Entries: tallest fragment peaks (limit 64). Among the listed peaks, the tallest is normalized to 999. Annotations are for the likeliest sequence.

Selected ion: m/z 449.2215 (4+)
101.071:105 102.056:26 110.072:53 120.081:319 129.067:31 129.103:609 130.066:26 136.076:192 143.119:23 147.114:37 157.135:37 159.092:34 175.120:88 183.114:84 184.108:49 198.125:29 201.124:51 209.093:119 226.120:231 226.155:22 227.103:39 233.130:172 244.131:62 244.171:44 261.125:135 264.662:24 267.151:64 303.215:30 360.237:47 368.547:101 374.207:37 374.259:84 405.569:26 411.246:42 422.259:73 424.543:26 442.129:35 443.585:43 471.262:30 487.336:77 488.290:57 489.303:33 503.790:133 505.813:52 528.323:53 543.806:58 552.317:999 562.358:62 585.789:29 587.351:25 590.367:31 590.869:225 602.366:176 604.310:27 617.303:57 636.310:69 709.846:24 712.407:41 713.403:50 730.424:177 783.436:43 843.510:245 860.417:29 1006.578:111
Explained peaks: 147.11 -> y1, 528.32 -> y5, 264.66 -> y5++, 585.79 -> y10++, 636.31 -> y11++, 424.54 -> y11+++, 709.85 -> y12++, 129.10 -> y1-H2O, 604.31 -> y11-CH4SO++, 102.06 -> a1, 201.12 -> a2, 101.07 -> imm Q, 110.07 -> imm H, 120.08 -> imm F
Top candidate: EVFFTDDM[Oxidation]KHPGVQK - 90%
Theoretical neutral mass: 1792.8454 Da | Mass error: +6.4 ppm | Bond coverage: 5 of 14 | Source protein: Sulfate adenylyltransferase (sat, A0A8S0WL52) | Location: 133-147 | Organism: Acididesulfobacillus acetoxydans | Observed mass: 1792.857 Da | Stretches of unproven order: E1-F3, D6-H10, P11-Q14

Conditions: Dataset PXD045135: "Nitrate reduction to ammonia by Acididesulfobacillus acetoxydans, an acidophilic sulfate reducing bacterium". Sampled organism(s): Acididesulfobacillus acetoxydans. Sample conditions: strain: DSM 29876; material: cells; medium: anoxic basal medium with glycerol and yeast extract; time: mid-exponential phase; treatment: sulfate as electron acceptor (20 mM sulfate). The protease used was trypsin. Spectra were acquired by HCD fragmentation; the instrument was Orbitrap Exploris 480.